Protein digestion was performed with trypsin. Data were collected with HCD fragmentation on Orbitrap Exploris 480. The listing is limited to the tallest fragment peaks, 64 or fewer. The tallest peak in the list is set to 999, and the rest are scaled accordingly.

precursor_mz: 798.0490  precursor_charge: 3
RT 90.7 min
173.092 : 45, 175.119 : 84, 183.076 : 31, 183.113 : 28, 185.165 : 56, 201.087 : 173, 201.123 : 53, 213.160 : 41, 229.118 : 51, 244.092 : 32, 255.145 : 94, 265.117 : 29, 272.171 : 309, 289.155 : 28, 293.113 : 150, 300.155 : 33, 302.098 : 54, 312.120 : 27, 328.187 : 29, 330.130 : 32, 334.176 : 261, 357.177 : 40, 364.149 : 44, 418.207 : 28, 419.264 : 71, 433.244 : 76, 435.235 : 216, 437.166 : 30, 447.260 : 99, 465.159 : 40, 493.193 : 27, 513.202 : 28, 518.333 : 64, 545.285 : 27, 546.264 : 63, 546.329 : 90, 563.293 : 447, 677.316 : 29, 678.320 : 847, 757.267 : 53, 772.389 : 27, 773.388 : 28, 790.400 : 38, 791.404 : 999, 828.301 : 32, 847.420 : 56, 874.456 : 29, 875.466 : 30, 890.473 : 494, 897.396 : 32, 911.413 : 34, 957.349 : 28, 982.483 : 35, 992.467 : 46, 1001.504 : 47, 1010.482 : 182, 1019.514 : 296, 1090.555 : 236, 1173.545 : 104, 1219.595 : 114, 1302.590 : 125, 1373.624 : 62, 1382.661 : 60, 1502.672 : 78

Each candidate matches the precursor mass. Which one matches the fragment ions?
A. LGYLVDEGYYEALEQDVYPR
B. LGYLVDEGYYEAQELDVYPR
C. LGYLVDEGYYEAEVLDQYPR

LGYLVDEGYYEAEVLDQYPR, candidate C. Matched b and y ion counts: 16 for A, 16 for B and 21 for C.

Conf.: 99%
Marked peaks: EA-CO internal at 173.092, y_1 at 175.119, EA-H2O internal at 183.076, LV-CO internal at 185.165, EA internal at 201.087, EV-CO internal at 201.123, LV internal at 213.160, EV internal at 229.118, DQ internal at 244.092, y_2-NH3 at 255.145, YE-CO internal at 265.117, y_2 at 272.171, YE internal at 293.113, AEV internal at 300.155, DEG internal at 302.098, EAE-H2O internal at 312.120, LVD internal at 328.187, EAE internal at 330.130, b_3 at 334.176, LDQ internal at 357.177, YEA internal at 364.149, y_3-NH3 at 418.207, a_4 at 419.264, GYLV internal at 433.244, y_3 at 435.235, b_4 at 447.260, DEGY internal at 465.159, YEAE internal at 493.193, EGYY internal at 513.202, a_5 at 518.333, y_4-H2O at 545.285, y_4-NH3 at 546.264, b_5 at 546.329, y_4 at 563.293, y_5 at 678.320, b_7-H2O at 772.389, y_6-H2O at 773.388, b_7 at 790.400, y_6 at 791.404, b_8 at 847.420, y_7 at 890.473, a_9 at 982.483, b_9-H2O at 992.467, y_8-H2O at 1001.504, b_9 at 1010.482, y_8 at 1019.514, y_9 at 1090.555, b_10 at 1173.545, y_10 at 1219.595, b_11 at 1302.590, b_12 at 1373.624, y_11 at 1382.661, b_13 at 1502.672